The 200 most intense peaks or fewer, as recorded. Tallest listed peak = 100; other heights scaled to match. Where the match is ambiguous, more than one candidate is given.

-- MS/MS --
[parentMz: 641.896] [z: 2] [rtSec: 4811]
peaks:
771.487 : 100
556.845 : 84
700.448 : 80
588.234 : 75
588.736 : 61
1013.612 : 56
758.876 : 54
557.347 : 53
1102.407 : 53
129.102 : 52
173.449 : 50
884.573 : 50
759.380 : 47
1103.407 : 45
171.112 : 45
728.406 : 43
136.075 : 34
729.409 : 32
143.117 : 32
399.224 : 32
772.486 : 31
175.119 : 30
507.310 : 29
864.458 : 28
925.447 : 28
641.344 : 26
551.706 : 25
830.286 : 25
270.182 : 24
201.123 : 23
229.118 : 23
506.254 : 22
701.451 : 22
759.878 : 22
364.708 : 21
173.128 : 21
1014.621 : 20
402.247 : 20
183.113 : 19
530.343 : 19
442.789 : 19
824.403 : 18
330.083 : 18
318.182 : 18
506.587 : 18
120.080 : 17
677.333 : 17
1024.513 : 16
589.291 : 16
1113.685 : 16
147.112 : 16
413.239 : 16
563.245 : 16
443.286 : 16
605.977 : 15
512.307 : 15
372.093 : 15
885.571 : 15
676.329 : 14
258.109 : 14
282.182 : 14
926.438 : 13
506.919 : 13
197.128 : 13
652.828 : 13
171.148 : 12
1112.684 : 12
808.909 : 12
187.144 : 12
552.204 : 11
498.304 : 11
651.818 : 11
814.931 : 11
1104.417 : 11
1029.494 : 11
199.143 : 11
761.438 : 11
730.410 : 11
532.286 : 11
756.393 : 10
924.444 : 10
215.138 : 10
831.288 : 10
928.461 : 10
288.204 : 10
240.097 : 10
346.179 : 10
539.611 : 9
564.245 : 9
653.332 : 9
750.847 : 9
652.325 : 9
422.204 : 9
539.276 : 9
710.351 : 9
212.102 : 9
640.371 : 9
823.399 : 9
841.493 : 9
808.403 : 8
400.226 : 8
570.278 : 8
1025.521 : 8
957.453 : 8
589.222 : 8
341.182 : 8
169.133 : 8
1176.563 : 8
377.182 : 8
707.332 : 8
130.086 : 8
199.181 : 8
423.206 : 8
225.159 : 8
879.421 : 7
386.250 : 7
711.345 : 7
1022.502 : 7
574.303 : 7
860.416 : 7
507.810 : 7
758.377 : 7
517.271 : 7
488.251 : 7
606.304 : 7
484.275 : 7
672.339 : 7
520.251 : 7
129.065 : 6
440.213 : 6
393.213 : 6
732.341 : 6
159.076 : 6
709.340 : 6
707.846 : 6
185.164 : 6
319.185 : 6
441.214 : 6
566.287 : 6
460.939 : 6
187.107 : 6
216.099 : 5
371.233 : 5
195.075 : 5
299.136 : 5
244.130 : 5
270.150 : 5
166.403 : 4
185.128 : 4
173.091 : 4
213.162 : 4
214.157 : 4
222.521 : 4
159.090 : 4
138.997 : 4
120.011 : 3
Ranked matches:
#1 AVVELAGIKNIR [99%]
Modifications: none; Elemental formula: C57H103N17O16; Calculated mass: 1281.7769 Da; Cleavages seen: 9 of 11; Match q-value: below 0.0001; Protein match: Small ribosomal subunit protein uS5 (rpsE, C0CVH0); Position in protein: 116-127
Annotated peaks: a2 143.117, b2 171.112, y1 175.119, b3 270.182, y2 288.204, a4 371.233, y7++ 386.250, b4 399.224, b4 isotope 400.226, y3 402.247, int VELA 413.239, y8++ 442.789, y8++ isotope 443.286, b10++ 498.304, y9++ 507.310, y9++ isotope 507.810, b5 512.307, y4 530.343, y10++ 556.845, y10++ isotope 557.347, y6 700.448, y6 isotope 701.451, y7 771.487, y7 isotope 772.486, y8 884.573, y8 isotope 885.571, y9 1013.612, y9 isotope 1014.621, y10 1112.684, y10 isotope 1113.685

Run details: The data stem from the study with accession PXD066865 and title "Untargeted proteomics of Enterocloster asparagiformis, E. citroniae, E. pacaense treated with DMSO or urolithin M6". Peptides were generated by digestion with trypsin. Data were collected on Orbitrap Fusion.